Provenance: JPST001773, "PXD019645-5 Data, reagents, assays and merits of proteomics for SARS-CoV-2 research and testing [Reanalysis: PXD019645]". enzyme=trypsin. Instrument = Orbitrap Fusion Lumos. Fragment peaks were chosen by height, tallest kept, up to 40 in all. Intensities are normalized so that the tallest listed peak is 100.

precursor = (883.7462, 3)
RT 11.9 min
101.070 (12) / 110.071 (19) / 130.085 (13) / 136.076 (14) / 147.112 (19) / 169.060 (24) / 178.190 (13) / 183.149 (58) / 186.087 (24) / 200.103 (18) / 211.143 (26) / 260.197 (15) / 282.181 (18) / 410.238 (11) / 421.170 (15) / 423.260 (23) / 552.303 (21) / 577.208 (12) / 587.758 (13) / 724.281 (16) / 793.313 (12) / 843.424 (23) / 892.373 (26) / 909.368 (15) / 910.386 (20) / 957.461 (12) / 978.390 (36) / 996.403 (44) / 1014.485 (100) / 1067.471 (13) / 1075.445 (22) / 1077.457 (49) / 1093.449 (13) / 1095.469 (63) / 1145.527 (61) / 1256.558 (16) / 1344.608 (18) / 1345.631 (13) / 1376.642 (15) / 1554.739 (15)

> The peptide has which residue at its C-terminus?
K (lysine).

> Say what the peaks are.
{"147.112": "y1 +K", "260.197": "y2 +L", "423.260": "y3 +Y", "552.303": "y4 +E", "843.424": "y6 +YQ", "957.461": "y7 +N", "1014.485": "y8 +G", "1145.527": "y9 +M", "186.087": "b2 +GQ", "909.368": "b8", "996.403": "b9 +S", "1095.469": "b10 +V", "1376.642": "b13 +PIA", "130.085": "y1-NH3", "1256.558": "y10-NH3", "169.060": "b2-NH3", "978.390": "b9-H2O", "1077.457": "b10-H2O", "587.758": "b11-H2O++", "1067.471": "a10", "183.149": "internal PI-CO", "200.103": "internal AQ", "211.143": "internal PI", "282.181": "internal PIA", "410.238": "internal PIAQ", "421.170": "internal YQE", "101.070": "imm Q", "110.071": "imm H", "136.076": "imm Y"}

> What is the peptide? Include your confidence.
{"GQDEDQVHSVPIAQMGNYQEYLK": "99%"}

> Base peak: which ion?
Peak at m/z 1014.485, assigned y8: the last 8 residues (GNYQEYLK), charge 1+.

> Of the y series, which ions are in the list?
y1, y2, y3, y4, y6, y7, y8 and y9.

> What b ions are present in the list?
b2, b8, b9, b10 and b13.

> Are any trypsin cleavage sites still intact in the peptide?
No.